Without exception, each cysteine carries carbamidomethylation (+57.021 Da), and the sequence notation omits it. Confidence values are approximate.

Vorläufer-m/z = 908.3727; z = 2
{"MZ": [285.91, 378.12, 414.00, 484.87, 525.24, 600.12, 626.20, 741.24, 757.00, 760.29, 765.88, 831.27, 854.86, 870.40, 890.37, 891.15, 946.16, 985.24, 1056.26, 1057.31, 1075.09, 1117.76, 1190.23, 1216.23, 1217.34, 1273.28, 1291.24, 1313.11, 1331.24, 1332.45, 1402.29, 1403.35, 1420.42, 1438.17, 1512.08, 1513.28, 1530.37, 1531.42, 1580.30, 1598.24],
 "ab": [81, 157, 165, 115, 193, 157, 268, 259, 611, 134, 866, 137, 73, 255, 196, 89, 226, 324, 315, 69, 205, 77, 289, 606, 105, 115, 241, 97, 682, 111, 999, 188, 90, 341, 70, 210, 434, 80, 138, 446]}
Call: WVQADCADEDTFCKA (prob. 99%)
Molecular formula: C76H110N20O28S2
Share of listed intensity explained: 83%
Backbone bonds with an ion: 12 of 14
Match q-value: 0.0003
Protein match: Glucose-6-phosphate isomerase (pgi, B2UNS2)
Species: Akkermansia muciniphila
Measured neutral mass: 1814.731 Da
Order not shown by the fragments: W1-V2, K14-A15
Identified fragments: 285.91: b2+ | 378.12: y3+ | 414.00: b3+ | 525.24: y4+ | 600.12: b5+ | 626.20: y5+ | 741.24: y6+ | 760.29: b6+ | 765.88: y13++ | 831.27: b7+ | 854.86: b14-H2O++ | 946.16: b8+ | 985.24: y8+ | 1056.26: y9+ | 1075.09: b9+ | 1190.23: b10+ | 1216.23: y10+ | 1217.34: y10+ M+1 | 1273.28: b11-H2O+ | 1291.24: b11+ | 1331.24: y11+ | 1402.29: y12+ | 1403.35: y12+ M+1 | 1420.42: b12-H2O+ | 1438.17: b12+ | 1513.28: y13-NH3+ | 1530.37: y13+ | 1531.42: y13+ M+1 | 1580.30: b13-H2O+ | 1598.24: b13+

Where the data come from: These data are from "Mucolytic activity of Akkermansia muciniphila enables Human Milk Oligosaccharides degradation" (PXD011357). Sampled organism(s): Akkermansia muciniphila ATCC BAA-835. Protease used: trypsin. Acquired on LTQ Orbitrap with CID. Fragment m/z values are accurate only to about 0.5.